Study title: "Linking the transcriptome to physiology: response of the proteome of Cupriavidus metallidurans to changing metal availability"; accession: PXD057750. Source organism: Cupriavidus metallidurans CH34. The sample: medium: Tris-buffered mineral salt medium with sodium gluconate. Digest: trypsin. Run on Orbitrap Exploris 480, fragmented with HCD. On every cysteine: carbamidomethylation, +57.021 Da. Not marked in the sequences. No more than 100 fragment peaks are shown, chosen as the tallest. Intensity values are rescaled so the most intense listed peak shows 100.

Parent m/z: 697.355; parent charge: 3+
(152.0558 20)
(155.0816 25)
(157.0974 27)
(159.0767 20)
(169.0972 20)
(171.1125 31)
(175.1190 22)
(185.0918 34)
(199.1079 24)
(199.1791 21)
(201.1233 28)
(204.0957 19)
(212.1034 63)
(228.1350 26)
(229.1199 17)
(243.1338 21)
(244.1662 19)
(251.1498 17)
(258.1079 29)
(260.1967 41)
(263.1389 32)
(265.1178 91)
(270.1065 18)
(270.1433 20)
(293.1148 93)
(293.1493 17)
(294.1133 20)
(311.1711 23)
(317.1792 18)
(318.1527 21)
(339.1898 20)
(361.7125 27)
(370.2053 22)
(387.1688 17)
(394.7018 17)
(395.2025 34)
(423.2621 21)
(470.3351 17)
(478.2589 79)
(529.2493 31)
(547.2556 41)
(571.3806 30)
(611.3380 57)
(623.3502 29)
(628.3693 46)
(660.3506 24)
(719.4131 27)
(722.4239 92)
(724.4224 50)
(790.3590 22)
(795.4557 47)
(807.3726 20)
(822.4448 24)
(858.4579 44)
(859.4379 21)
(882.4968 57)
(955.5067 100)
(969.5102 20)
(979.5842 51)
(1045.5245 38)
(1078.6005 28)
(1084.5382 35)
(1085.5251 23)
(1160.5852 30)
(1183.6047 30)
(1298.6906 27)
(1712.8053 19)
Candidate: KM[Oxidation]PSSLQAADYSAISTYLK - 0.99
Mods: oxidation on M2 | Formula: C92H148N22O31S | Intensity explained: 22% | Backbone bonds with an ion: 11 of 18 | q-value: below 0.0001 | Organism: Cupriavidus metallidurans | Observed mass: 2089.043 Da | Residues whose order the peaks leave open: K1-S5, D10-Y11, S15-T16, L18-K19
Fragment annotation: 260.1967 = y2 | 423.2621 = y3 | 611.3380 = y5 | 724.4224 = y6 | 795.4557 = y7 | 882.4968 = y8 | 1160.5852 = y10 | 547.2556 = b5 | 660.3506 = b6 | 394.7018 = b7 2+ | 859.4379 = b8 | 529.2493 = b5-H2O | 1045.5245 = p 2+